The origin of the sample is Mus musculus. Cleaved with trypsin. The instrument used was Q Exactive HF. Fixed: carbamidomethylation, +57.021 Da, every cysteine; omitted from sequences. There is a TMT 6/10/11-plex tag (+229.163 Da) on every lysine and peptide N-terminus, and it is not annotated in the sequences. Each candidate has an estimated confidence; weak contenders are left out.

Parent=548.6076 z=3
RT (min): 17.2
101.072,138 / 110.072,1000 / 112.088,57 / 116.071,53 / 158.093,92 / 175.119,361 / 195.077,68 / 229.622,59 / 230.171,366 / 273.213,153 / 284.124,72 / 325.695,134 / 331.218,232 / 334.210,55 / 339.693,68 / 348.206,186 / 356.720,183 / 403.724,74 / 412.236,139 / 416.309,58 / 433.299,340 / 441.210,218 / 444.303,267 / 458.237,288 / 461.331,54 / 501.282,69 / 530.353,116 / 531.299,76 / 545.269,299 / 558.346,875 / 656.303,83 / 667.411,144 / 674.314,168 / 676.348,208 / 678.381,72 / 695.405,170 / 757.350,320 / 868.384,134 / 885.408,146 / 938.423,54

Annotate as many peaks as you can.
175.119 is y1; 458.237 is y4; 229.622 is y4 2+; 545.269 is y5; 674.314 is y6; 331.218 is b1; 444.303 is b2; 558.346 is b3; 695.405 is b4; 348.206 is b4 2+; 412.236 is b5 2+; 158.093 is y1-NH3; 441.210 is y4-NH3; 656.303 is y6-H2O; 757.350 is y7-CH4SO; 885.408 is y8-CH4SO; 678.381 is b4-NH3; 339.693 is b4-NH3 2+; 403.724 is b5-NH3 2+; 416.309 is a2; 530.353 is a3; 667.411 is a4; 284.124 is internal PGE; 101.072 is imm. Q; 110.072 is imm. H; 112.088 is imm. R-NH3; 230.171 is cleaved tag

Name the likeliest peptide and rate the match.
* TINHQM[Oxidation]ESPGER | 99%

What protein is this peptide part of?
LIM and calponin homology domains-containing protein 1 (Limch1, Q3UH68), residues 966 to 977.

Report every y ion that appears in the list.
y1, y4, y5 and y6.

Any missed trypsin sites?
None present.